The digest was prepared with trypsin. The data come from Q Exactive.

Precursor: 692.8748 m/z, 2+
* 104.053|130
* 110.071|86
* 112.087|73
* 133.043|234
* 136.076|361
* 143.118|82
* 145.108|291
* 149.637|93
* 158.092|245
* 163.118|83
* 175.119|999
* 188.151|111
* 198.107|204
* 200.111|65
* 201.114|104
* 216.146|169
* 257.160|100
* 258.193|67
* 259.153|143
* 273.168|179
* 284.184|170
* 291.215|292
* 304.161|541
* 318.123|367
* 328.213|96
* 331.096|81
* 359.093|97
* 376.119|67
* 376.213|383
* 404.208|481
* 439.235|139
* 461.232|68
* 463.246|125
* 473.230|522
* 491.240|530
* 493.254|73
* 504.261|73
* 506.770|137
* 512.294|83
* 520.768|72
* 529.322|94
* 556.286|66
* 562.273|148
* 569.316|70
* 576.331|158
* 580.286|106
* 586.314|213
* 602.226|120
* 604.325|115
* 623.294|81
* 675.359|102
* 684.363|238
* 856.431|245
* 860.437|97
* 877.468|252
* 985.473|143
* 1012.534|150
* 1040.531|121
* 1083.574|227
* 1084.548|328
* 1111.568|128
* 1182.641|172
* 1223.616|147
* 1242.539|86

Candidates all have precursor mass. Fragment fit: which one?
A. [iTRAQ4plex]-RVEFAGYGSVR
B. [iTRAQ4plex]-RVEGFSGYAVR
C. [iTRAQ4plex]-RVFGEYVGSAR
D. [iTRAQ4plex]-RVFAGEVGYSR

Option B. Matched ions (b and y): 7 for A, 11 for B, 3 for C and 3 for D.

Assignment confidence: very strong, 99%
Fragment annotation:
mz,ion
175.119,y1
136.076,imm. Y
1084.548,y10
145.108,cleaved tag
877.468,b7
158.092,y1-NH3
856.431,y8
684.363,parent-NH3 2+
1083.574,a9
1012.534,a8
985.473,y9
439.235,b7 2+
1111.568,b9
1040.531,b8
257.160,y2-NH3
860.437,b7-NH3
529.322,b3
512.294,b3-NH3
112.087,imm. R-NH3
520.768,b8 2+
569.316,b4-NH3
556.286,b9 2+